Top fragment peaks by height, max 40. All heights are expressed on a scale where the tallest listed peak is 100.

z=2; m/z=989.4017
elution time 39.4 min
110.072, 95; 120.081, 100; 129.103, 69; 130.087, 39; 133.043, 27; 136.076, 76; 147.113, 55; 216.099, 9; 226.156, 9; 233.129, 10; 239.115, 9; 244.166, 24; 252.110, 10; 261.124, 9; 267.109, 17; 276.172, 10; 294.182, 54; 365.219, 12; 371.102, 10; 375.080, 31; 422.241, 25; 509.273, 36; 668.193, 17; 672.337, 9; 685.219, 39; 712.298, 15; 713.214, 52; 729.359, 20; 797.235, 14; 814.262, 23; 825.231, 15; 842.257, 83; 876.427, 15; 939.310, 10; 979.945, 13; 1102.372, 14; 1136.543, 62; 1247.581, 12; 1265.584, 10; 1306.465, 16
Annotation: y1 +K (147.11); y2 +F (294.18); y3 +A (365.22); y4 +G (422.24); y5 +S (509.27); y6 +Y (672.34); y7 +G (729.36); y8 +F (876.43); y10 +PY (1136.54); y11 +E (1265.58); b6 (713.21); b7 +E (842.26); b8 +P (939.31); b9 +Y (1102.37); b11 +FG (1306.47); y1-H2O (129.10); y1-NH3 (130.09); y2-H2O (276.17); y11-H2O (1247.58); b7-NH3 (825.23); a1 (133.04); a6 (685.22); a7 (814.26); internal-SGA (216.10); internal-PY-CO (233.13); internal-HE-CO (239.12); internal-PY (261.12); internal-HE (267.11); imm H (110.07); imm F (120.08); imm Y (136.08)
Best candidate: C(cam)AC(cam)SN(-nh3)HEPYFGYSGAFK, 0.60
Measured neutral mass: 1976.789 Da

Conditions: Species of origin: Equus caballus. Recorded for this sample: material: synovial fluid; extract: native (no depletion). Protease used: trypsin. Spectrometer: Q Exactive.